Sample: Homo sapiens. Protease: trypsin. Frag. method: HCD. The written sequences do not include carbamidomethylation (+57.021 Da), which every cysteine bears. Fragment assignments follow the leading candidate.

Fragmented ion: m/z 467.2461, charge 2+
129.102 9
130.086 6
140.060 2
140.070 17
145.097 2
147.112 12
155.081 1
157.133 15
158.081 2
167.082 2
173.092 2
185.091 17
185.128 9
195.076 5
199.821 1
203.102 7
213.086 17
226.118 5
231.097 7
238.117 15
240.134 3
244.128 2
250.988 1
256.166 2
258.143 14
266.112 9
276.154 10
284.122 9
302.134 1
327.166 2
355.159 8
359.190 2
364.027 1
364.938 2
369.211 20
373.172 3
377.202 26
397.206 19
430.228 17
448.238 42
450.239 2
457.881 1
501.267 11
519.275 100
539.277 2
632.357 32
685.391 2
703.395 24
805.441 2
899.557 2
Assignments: 147.112 y1, 276.154 y2, 377.202 y3, 448.238 y4, 519.275 y5, 632.357 y6, 703.395 y7, 231.097 b2, 302.134 b3, 129.102 y1-H2O, 130.086 y1-NH3, 258.143 y2-H2O, 359.190 y3-H2O, 430.228 y4-H2O, 501.267 y5-H2O, 685.391 y7-H2O, 213.086 b2-H2O, 284.122 b3-H2O, 397.206 b4-H2O, 539.277 b6-H2O, 203.102 a2, 145.097 TA-CO internal, 155.081 TA-H2O internal, 157.133 AL-CO internal, 173.092 TA internal, 185.128 AL internal, 226.118 AAT-H2O internal, 244.128 AAT internal, 256.166 ALA internal, 373.172 AATE internal
Top candidate: ETALAATEK
Chance of being right: 99%
Other possibilities: none
PTMs: none
Formula: C39H68N10O16
Theoretical neutral mass: 932.4815 Da
Precursor mass error: -4.1 ppm
Bond coverage: 7 of 8
Protein: PRELI domain-containing protein 1, mitochondrial (PRELID1, Q9Y255)
Residues: 191-199
Order not fixed by the main ion series: E1-T2